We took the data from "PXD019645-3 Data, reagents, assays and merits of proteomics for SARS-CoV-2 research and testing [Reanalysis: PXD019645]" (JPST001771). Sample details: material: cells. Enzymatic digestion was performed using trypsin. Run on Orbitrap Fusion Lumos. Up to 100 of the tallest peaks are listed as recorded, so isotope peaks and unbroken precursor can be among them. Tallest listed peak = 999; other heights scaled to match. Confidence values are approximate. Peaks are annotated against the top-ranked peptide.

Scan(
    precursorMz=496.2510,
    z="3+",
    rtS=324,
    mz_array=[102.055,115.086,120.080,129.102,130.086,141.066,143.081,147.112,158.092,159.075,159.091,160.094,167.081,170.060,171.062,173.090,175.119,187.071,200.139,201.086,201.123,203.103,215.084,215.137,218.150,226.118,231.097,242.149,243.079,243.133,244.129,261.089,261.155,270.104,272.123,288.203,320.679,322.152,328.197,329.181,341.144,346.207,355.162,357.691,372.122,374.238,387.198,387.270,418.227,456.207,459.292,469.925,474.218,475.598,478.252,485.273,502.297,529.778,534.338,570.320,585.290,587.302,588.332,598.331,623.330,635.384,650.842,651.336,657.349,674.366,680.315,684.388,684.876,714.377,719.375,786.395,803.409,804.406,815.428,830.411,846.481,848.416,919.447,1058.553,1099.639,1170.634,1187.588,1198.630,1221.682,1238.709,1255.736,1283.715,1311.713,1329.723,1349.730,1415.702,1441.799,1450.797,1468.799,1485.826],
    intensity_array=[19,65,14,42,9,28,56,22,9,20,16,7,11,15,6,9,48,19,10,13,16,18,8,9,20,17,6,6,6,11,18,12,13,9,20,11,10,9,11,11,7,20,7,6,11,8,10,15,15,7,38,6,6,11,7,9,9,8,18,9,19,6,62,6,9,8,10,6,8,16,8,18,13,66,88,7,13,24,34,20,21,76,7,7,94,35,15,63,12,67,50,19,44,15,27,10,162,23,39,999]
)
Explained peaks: {"147.112": "y1+ +K", "261.155": "y2+ +N", "374.238": "y3+ +L", "502.297": "y4+ +Q", "714.377": "y6+ +PD", "357.691": "y6++", "815.428": "y7+ +T", "1058.553": "y9+ +DK", "529.778": "y9++", "1187.588": "y10+ +E", "650.842": "y11++ +L", "1415.702": "y12+ +D", "187.071": "b2+ +AD", "129.102": "y1-H2O+", "130.086": "y1-NH3+", "244.129": "y2-NH3+", "485.273": "y4-NH3+", "585.290": "y10-H2O++", "159.075": "a2+", "102.055": "imm(E)"}
Best match: ADLEDKTPDQLNK
Confidence: 0.90
Competing matches: nothing close
Precursor mass error: +0.0 ppm; Share of listed intensity explained: 12%; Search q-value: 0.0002; Precursor neutral mass: 1485.731 Da
Further peaks fit a co-eluting peptide: TERPRPNTFVIR [z=3] - y1+ 175.119, b2+ 231.097, y2+ 288.203, b3+ 387.198, y3+ 387.270, y4+ 534.338, y5+ 635.384, y7+ 846.481, y9+ 1099.639, b10+ 1198.630, y10+ 1255.736, b11+ 1311.713